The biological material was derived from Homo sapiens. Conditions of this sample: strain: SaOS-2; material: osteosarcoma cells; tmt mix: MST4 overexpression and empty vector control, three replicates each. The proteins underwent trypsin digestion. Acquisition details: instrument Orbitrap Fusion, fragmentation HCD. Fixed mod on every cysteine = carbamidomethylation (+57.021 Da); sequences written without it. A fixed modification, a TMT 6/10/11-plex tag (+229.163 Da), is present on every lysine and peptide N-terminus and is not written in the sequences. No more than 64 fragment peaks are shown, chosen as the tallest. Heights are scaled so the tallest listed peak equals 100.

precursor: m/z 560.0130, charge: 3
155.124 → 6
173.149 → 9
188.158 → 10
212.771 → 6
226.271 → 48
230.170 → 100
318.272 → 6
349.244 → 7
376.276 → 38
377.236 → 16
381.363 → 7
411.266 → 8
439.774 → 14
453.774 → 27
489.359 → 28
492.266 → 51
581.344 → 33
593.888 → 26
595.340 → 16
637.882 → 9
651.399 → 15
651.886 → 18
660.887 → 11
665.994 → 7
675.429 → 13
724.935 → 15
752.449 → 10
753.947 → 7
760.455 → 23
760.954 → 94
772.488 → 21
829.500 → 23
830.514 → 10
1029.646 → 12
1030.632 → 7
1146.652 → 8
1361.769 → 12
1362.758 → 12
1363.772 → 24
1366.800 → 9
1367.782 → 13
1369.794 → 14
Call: FDKGPWLK
Estimated confidence: 99%
Could also be: n/a
Modified residues: only the fixed ones | Mass error: -3.0 ppm | Explained intensity: 47% | Cleavages seen: 7 of 7 | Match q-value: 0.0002 | Protein: NADH dehydrogenase [ubiquinone] 1 alpha subcomplex subunit 10, mitochondrial (NDUFA10, O95299) | Organism: Homo sapiens | Neutral mass: 1677.017 Da | Stretches of unproven order: none
Marked peaks: 230.170 [tag ion] | 492.266 [b2] | 376.276 [y1] | 489.359 [y2] | 453.774 [b4++] | 593.888 [y6++] | 829.500 [y5] | 772.488 [y4] | 651.886 [b7++] | 595.340 [b6++] | 377.236 [b1] | 651.399 [y7++] | 675.429 [y3] | 349.244 [a1]